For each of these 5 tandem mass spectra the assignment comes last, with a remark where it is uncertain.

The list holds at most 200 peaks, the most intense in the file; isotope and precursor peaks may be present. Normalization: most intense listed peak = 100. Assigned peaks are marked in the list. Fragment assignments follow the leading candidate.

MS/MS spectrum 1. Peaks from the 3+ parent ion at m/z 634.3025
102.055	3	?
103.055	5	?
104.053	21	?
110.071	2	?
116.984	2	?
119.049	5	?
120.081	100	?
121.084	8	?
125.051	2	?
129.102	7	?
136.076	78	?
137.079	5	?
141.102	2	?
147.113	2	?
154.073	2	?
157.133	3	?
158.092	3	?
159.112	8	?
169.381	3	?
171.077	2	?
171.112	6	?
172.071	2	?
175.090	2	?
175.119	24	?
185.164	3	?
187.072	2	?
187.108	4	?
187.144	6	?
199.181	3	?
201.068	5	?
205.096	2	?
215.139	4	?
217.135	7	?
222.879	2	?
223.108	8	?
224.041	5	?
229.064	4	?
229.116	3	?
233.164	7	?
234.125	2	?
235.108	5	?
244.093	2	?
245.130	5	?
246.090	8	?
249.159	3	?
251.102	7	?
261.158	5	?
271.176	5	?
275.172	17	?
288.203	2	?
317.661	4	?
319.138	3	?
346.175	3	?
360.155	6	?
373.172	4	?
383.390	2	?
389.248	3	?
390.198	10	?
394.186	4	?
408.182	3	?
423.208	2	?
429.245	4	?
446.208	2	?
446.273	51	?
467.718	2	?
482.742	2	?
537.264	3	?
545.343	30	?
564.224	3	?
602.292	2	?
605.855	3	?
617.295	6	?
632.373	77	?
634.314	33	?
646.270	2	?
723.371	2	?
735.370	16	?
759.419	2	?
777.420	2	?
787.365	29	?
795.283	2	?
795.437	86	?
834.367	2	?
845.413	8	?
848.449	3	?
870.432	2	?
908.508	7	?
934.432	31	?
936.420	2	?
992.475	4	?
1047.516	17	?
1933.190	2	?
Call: no reliable match

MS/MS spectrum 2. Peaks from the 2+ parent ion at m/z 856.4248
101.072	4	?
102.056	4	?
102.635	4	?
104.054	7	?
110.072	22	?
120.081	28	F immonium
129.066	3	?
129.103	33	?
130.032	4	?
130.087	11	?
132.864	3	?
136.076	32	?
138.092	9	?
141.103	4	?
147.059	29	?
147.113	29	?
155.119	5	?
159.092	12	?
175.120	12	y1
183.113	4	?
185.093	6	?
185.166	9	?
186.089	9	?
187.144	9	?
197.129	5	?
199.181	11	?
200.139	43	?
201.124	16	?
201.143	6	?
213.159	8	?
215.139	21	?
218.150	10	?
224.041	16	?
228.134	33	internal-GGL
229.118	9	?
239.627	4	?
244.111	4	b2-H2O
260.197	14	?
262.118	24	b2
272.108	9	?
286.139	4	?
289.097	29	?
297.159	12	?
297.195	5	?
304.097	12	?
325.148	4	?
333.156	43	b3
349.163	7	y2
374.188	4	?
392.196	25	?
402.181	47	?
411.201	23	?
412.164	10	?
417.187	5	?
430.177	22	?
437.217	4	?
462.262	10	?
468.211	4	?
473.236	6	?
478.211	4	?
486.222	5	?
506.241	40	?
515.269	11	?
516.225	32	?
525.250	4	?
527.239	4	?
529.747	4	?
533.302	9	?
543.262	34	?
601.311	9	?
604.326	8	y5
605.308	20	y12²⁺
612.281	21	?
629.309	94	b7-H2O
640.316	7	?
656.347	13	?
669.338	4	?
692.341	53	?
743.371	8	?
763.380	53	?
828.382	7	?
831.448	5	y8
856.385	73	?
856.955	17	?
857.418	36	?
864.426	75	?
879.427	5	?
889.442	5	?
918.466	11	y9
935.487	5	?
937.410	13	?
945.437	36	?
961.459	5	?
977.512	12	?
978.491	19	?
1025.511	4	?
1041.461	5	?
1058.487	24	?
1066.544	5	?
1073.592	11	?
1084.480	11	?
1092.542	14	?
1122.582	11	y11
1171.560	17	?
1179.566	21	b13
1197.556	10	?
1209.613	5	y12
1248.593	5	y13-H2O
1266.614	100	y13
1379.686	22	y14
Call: FNAIGSGFSGGLAALC[+71.0371]R
Estimated probability: 85%
Next best: none

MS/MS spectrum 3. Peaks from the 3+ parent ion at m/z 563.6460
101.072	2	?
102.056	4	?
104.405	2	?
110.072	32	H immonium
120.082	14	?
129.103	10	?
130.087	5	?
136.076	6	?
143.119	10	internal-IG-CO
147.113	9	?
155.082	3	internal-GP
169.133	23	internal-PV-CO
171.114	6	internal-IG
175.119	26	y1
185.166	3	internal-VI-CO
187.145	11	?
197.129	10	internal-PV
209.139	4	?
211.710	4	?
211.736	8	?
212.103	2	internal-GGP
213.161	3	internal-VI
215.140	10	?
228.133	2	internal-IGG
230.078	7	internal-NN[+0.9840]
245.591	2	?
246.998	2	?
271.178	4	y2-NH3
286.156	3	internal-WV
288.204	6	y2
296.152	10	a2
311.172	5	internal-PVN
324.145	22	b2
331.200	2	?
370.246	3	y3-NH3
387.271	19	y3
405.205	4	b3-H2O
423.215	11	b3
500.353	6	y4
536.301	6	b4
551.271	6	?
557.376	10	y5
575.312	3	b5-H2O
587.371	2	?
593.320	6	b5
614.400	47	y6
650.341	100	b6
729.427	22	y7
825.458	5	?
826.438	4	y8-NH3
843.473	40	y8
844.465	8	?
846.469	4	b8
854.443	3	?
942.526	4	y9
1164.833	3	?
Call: HWVIGGPVNN[+0.9840]GGIVLR
Estimated probability: 99%
Next best: none
PTMs: deamidation on N10
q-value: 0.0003
Order not shown by the fragments: H1-W2

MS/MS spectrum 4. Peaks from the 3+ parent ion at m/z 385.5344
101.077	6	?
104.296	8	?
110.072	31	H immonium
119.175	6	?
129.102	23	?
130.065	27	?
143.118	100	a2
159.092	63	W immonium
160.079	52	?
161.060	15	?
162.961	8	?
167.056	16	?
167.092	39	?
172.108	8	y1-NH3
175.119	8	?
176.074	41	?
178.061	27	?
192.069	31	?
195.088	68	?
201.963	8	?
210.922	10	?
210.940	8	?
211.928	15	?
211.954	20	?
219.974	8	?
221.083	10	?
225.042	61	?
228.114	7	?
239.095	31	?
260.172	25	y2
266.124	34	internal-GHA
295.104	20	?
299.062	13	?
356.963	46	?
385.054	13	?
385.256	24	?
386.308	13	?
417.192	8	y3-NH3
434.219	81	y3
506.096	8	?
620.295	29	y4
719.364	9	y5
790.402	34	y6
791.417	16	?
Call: GLGHAVWC[+71.0371]AR[+14.0157]
Estimated probability: 40%
Next best: none

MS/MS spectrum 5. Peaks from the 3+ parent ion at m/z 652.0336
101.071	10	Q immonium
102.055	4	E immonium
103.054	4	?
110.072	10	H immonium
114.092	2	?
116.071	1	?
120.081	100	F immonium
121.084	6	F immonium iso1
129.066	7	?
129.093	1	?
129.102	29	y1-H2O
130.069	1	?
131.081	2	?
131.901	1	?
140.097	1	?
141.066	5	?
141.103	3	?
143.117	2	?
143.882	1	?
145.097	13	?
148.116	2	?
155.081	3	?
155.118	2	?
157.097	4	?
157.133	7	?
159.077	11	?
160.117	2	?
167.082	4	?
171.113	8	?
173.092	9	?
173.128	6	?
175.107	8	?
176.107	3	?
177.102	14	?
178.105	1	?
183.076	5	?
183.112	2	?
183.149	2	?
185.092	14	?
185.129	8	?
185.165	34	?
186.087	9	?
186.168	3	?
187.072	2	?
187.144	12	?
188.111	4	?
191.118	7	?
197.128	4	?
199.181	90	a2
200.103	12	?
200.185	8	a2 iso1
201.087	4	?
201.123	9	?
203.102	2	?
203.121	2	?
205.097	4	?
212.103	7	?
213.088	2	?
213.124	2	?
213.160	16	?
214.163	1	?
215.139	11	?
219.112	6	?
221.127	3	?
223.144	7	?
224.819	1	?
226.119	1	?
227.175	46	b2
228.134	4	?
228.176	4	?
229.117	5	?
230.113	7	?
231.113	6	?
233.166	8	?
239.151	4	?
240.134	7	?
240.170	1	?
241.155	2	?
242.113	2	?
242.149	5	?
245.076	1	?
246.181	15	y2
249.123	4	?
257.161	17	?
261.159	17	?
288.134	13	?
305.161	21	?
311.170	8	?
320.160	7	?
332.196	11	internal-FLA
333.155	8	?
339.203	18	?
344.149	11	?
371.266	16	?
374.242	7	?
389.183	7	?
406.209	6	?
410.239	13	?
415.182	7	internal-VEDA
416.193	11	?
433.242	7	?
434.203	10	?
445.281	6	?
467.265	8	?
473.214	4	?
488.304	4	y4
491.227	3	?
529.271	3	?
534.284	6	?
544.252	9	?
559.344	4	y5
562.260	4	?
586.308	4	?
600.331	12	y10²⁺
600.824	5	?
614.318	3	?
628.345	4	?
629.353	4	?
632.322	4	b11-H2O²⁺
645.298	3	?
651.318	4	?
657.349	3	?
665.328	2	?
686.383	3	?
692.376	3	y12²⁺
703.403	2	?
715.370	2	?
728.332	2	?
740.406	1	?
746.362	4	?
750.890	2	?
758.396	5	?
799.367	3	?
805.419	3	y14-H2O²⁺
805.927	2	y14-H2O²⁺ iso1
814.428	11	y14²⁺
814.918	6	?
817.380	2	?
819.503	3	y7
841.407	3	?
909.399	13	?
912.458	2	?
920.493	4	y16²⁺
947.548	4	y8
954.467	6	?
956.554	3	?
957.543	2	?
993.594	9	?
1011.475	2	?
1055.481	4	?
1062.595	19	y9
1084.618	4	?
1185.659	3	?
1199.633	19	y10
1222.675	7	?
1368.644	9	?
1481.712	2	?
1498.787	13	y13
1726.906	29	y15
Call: LLVEDAIHDQFLAELVK isolated at M+1
Estimated probability: 90%
Next best: none
PTMs: none
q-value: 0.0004
Order not shown by the fragments: A6-I7, F11-L12, E14-L15, V16-K17

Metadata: The sample comes from Bacillus subtilis subsp. subtilis str. 168. Digest: trypsin. Spectra were acquired on Q Exactive.